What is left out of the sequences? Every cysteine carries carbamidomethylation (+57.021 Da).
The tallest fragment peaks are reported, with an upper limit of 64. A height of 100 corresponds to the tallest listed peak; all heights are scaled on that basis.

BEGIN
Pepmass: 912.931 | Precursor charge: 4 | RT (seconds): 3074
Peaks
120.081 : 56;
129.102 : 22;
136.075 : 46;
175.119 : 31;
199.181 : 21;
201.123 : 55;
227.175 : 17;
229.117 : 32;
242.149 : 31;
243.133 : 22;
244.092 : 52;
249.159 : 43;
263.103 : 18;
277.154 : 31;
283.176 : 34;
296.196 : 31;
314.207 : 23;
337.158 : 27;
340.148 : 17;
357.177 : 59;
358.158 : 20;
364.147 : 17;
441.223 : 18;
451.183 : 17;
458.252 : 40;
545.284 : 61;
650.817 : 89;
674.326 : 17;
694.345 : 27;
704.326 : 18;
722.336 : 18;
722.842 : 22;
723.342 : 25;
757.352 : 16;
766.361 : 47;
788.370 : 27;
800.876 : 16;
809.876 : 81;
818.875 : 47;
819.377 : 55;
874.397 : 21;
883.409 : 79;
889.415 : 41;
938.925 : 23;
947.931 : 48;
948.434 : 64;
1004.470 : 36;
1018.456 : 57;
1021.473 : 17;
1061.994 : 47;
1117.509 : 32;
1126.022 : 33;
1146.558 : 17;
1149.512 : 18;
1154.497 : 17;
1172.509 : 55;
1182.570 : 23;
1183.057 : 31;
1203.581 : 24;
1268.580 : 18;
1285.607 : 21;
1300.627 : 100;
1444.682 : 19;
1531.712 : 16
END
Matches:
#1 LYTTDQSTFDILQDLEFSSGSPGKETNESPWR [99%]
PTMs: none
Calculated mass: 3647.6904 Da
Share of listed intensity explained: 87%
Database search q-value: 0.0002
Species: Homo sapiens
Neutral mass: 3647.695 Da
Stretches of unproven order: L1-Y2, T3-Q6, S7-D10, G20-S21, P30-W31
Identified fragments: 1300.627 y11, 650.817 y11++, 809.876 y15++, 883.409 y16++, 948.434 y17++ M+1, 545.284 y4, 357.177 LQD internal, 1018.456 y8, 120.081 imm(F), 201.123 DI-CO internal, 1172.509 b10, 244.092 DQ internal, 947.931 y17++, 766.361 y14++, 1061.994 y19++, 136.075 imm(Y), 249.159 a2, 889.415 y7, 458.252 y3, 1004.470 y18++, 283.176 PGK internal, 1126.022 y20++, 1117.509 y20-NH3++, 229.117 DI internal, 175.119 y1, 277.154 b2, 242.149 LQ internal, 788.370 y6, 694.345 a6, 723.342 y13++ M+1, 1203.581 y10, 938.925 y17-H2O++, 1182.570 y21++, 243.133 LE internal, 722.842 y13++, 199.181 IL-CO internal, 874.397 y16-H2O++, 1285.607 b11, 358.158 DLE internal, 1444.682 y13, 704.326 b6-H2O, 722.336 b6, 441.223 y3-NH3, 263.103 FD internal, 1268.580 b11-NH3, 1154.497 b10-H2O, 340.148 DLE-H2O internal, 674.326 y5, 227.175 IL internal, 1146.558 y9, 451.183 STFD internal, 1531.712 y14, 800.876 y15-H2O++, 757.352 y14-H2O++

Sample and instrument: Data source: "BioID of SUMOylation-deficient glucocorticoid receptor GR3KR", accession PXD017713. The sample derives from Homo sapiens. Recorded for this sample: strain: Flp-In 293 T-REx; material: cells; genotype: BirA*-GR3KR SUMOylation-deficient glucocorticoid receptor (K277,293,703R), tetracycline-inducible; treatment: vehicle (ethanol); time: 6 h; extract: Strep-Tactin biotin pull-down. Enzyme: trypsin. Acquired on LTQ Orbitrap Elite with HCD.